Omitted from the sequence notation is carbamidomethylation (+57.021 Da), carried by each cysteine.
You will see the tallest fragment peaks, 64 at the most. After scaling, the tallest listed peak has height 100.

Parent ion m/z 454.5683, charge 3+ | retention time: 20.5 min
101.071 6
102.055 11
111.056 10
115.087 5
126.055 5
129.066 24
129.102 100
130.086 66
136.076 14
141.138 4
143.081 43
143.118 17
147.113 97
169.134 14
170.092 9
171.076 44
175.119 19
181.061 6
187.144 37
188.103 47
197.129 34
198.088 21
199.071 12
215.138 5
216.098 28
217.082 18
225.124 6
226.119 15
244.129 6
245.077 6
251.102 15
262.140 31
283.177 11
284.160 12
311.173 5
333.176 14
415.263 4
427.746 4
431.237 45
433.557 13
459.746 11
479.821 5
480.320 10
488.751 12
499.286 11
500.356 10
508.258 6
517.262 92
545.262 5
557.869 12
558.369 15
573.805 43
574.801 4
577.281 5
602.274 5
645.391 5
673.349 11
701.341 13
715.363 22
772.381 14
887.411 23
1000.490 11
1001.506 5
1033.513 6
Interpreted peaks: y1 +K at 147.11, y2 +D at 262.14, y3 +A at 333.18, y6 +K[Dimethyl]GV at 645.39, y8^2+ +SE at 431.24, y9^2+ +D at 488.75, y10 +G at 1033.51, y10^2+ at 517.26, y11^2+ +L at 573.81, b2 +NT at 216.10, y1-H2O at 129.10, y1-NH3 at 130.09, y2-H2O at 244.13, y10-H2O^2+ at 508.26, b2-H2O at 198.09, b2-NH3 at 199.07, b3-H2O at 311.17, a2 at 188.10, int TL-CO at 187.14, int TL-H2O at 197.13, int TL at 215.14, int SE at 217.08, imm. E at 102.06
Proposed peptides:
- NTLGDSEK[Dimethyl]GVADK, 0.80

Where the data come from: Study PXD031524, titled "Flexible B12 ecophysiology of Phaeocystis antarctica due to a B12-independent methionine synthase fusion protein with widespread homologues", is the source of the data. The sample comes from Phaeocystis antarctica. Proteins were cut into peptides with trypsin. Spectrometer: Q Exactive.